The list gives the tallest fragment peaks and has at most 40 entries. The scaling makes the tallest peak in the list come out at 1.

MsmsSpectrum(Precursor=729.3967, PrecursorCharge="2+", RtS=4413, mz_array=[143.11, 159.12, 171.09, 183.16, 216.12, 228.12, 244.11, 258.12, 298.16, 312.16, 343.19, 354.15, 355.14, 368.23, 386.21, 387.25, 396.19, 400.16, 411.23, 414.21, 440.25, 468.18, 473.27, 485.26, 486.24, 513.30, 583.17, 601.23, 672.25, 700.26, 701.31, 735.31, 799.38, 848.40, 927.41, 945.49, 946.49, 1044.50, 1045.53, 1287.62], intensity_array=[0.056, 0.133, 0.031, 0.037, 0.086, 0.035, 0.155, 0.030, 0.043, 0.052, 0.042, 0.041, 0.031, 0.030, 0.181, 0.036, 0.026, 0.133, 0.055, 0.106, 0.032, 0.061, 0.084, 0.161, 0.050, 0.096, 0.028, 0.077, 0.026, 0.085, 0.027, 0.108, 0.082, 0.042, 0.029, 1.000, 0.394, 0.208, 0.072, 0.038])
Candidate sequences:
1. GIGWVPIGSMDVVK - confident
Chemical formula: C67H108N16O18S; Calculated monoisotopic mass: 1456.7748 Da; Error: +2.8 ppm; Explained intensity: 69%; Backbone bonds with an ion: 5 of 13; From protein: Nebulin (NEB, P20929); Taxon: Homo sapiens; Order not shown by the fragments: G1-I2, G3-W4, G8-K14
Explained peaks: 143.11 is a2 | 159.12 is immonium W | 171.09 is b2 | 368.23 is y7^2 | 386.21 is a4 | 396.19 is b4-H2O | 414.21 is b4 | 473.27 is y9^2 | 485.26 is a5 | 513.30 is b5 | 735.31 is y7 | 848.40 is y8 | 927.41 is y9-H2O | 945.49 is y9 | 946.49 is y9 M+1 | 1044.50 is y10 | 1045.53 is y10 M+1 | 1287.62 is y12

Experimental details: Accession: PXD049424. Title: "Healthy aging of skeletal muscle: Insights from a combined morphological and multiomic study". organism=Homo sapiens. Sample conditions: material: skeletal muscle biopsy; clinical group: healthy (no neuromuscular disorder); extract: whole tissue protein lysate, tryptic digest. The protein sample was treated with trypsin for digestion. Acquired on Orbitrap Fusion Lumos with HCD. Fragments were measured at unit resolution, so match them within 0.5 m/z.